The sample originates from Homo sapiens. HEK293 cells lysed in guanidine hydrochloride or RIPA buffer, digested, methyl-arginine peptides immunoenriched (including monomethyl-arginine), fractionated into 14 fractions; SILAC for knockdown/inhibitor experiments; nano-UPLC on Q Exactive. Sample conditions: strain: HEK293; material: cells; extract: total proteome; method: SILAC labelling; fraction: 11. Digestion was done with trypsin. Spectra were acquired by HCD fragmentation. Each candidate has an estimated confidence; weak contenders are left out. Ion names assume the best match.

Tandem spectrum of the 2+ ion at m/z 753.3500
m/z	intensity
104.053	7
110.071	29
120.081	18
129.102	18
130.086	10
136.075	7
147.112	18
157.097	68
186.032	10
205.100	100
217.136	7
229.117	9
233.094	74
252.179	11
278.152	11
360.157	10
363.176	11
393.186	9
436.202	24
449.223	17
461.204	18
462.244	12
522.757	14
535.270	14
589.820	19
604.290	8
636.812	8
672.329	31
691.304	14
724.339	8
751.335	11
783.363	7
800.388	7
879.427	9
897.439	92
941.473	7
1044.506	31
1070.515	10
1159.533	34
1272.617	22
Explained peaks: immonium M at 104.053; immonium H at 110.071; immonium F at 120.081; y(1)-H2O at 129.102; y(1)-NH3 at 130.086; y(1) at 147.112; a(2) at 205.100; internal LD at 229.117; b(2) at 233.094; internal MLD at 360.157; internal PQH at 363.176; y(4) at 436.202; y(8)++ at 449.223; b(4) at 461.204; internal PQHV at 462.244; y(9)++ at 522.757; y(5) at 535.270; y(11)++ at 636.812; y(6) at 672.329; y(7)-NH3 at 783.363; y(7) at 800.388; y(8)-H2O at 879.427; y(8) at 897.439; y(9) at 1044.506; y(10) at 1159.533; y(11) at 1272.617
Possible peptides: {"TMLDFPQHVSSDK with an M+1 precursor": 0.90}
Mods: none | Elemental formula: C65H101N17O22S | Calculated mass: 1503.7028 Da | Backbone bonds with an ion: 9 of 12 | Source protein: Neurolysin, mitochondrial (NLN, Q9BYT8) | Protein positions: 104-116 | Neutral mass: 1504.685 Da (M+1 peak)